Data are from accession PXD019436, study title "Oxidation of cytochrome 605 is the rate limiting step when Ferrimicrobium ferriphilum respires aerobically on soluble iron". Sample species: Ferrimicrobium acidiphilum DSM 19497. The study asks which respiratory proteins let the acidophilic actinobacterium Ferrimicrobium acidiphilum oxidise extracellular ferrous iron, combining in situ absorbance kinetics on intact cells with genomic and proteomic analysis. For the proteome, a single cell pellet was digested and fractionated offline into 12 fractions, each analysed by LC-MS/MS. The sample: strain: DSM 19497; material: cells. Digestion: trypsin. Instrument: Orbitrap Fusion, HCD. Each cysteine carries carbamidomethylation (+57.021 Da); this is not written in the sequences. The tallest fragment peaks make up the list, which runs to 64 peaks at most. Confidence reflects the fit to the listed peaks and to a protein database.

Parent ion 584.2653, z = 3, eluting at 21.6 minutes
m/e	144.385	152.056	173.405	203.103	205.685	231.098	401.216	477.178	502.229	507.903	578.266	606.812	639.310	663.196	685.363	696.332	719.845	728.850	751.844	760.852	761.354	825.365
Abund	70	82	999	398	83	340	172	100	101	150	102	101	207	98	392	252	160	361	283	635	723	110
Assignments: a2 at 203.10, b2 at 231.10, y3 at 401.22, b8++ at 477.18, precursor-H2O+++ at 578.27, y7 at 685.36, y13++ at 696.33, y14-CH4SO++ at 728.85, y14-H2O++ at 751.84, y14++ at 760.85, y14++ 13C at 761.35, y15++ at 825.37
Matches: {"TEEDGM(+15.99)HHLGGAVPER": "90%"}
Modifications: oxidation on M6; Molecular formula: C71H111N23O27S; Theoretical neutral mass: 1749.7740 Da; Precursor mass error: +0.0 ppm; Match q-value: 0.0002; Organism: Ferrimicrobium acidiphilum